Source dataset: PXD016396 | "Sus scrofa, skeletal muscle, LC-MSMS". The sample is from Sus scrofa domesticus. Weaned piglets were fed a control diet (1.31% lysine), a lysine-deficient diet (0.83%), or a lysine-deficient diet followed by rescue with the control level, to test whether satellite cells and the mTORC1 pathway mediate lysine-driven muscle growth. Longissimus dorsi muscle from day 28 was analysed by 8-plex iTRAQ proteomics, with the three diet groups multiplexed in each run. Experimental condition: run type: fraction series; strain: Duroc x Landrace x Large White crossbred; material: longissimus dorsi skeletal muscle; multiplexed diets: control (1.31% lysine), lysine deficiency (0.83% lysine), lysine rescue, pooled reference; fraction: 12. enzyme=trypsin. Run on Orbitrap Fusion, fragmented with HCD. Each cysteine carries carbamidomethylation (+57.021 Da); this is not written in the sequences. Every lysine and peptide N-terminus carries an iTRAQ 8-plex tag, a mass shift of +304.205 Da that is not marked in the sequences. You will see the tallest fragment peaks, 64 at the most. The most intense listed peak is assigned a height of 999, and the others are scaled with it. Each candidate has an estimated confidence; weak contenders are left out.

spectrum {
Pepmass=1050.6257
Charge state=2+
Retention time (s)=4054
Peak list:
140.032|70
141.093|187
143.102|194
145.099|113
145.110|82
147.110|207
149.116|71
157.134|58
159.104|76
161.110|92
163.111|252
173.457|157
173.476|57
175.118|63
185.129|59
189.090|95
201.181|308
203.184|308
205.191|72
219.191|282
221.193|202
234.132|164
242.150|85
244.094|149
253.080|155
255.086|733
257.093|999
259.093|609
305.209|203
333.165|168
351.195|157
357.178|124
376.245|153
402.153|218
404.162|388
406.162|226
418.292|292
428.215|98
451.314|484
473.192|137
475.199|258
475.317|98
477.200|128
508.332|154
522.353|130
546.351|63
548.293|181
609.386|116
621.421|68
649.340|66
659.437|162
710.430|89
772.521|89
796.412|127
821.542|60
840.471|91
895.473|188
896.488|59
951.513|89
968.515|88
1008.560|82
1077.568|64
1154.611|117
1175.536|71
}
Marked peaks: {"451.314": "y1", "508.332": "y2", "621.421": "y3", "821.542": "y5", "376.245": "b1", "548.293": "b3", "649.340": "b4", "796.412": "b5", "895.473": "b6", "1008.560": "b7", "1077.568": "b8-H2O", "305.209": "whole tag"}
Suggested sequence: AGDTFVLSAISILGK
Estimated probability: 90%
Modifications: only the fixed ones; Formula: C82[13C]14H162N22[15N]2O27; Precursor error: -4.0 ppm; Explained intensity: 16%; Bond coverage: 10 of 14; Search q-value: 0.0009; Precursor neutral mass: 2099.237 Da